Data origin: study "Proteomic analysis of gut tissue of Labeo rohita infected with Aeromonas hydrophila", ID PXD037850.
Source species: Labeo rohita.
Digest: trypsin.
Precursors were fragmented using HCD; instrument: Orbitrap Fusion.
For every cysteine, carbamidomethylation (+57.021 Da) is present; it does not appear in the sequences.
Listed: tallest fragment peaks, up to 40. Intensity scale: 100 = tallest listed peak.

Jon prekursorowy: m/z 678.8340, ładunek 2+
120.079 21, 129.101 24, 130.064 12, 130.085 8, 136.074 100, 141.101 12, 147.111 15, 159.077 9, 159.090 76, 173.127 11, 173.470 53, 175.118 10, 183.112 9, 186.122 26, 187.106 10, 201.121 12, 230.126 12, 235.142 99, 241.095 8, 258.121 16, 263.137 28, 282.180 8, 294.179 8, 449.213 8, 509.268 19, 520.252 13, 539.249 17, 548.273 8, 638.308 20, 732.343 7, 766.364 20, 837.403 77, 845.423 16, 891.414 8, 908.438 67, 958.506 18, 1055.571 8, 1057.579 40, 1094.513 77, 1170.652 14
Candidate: YVWAAQEGGTFK
Match confidence: very high
Mods: none; Elemental formula: C64H89N15O18; Precursor error: +1.8 ppm; Bonds covered: 8 of 11; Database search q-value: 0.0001; Neutral mass: 1355.653 Da; Order not fixed by the main ion series: Y1-V2, G8-T10
Labelled peaks:
120.079 21 immonium F, 129.101 24 y1-H2O, 130.064 12 n/a, 130.085 8 y1-NH3, 136.074 100 immonium Y, 141.101 12 n/a, 147.111 15 y1, 159.077 9 internal-GT, 159.090 76 immonium W, 173.127 11 n/a, 173.470 53 n/a, 175.118 10 n/a, 183.112 9 n/a, 186.122 26 n/a, 187.106 10 n/a, 201.121 12 n/a, 230.126 12 internal-WA-CO, 235.142 99 a2, 241.095 8 n/a, 258.121 16 internal-WA, 263.137 28 b2, 282.180 8 n/a, 294.179 8 y2, 449.213 8 b3, 509.268 19 y5, 520.252 13 b4, 539.249 17 y10-NH3^2, 548.273 8 n/a, 638.308 20 y6, 732.343 7 n/a, 766.364 20 y7, 837.403 77 y8, 845.423 16 n/a, 891.414 8 y9-NH3, 908.438 67 y9, 958.506 18 n/a, 1055.571 8 n/a, 1057.579 40 n/a, 1094.513 77 y10, 1170.652 14 n/a